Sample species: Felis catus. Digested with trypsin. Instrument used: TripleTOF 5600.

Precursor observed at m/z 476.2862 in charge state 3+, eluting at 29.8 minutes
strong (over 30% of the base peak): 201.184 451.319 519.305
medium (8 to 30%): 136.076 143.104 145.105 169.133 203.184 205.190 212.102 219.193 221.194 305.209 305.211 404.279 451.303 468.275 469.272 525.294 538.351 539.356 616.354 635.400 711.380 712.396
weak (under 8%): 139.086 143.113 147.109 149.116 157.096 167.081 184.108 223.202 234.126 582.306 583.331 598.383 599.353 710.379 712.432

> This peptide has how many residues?
Residue count: 7.

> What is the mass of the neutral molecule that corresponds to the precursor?
Applying (m/z − 1.00728) × 3 yields 1425.837 Da.

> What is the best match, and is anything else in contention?
- [iTRAQ8plex]-VDPVNFK[iTRAQ8plex], probability 0.99

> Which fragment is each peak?
305.211 (cleaved tag); 404.279 (b1); 451.319 (y1); 519.305 (b2); 598.383 (y2); 616.354 (b3); 712.432 (y3)

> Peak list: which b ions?
b1, b2 and b3.

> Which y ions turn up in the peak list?
y1, y2 and y3.

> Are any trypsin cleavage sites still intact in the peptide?
Count: 0.

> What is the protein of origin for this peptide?
Hemoglobin subunit alpha (HBA, P07405), residues 93 to 99 (other genes whose proteins hold it: 4).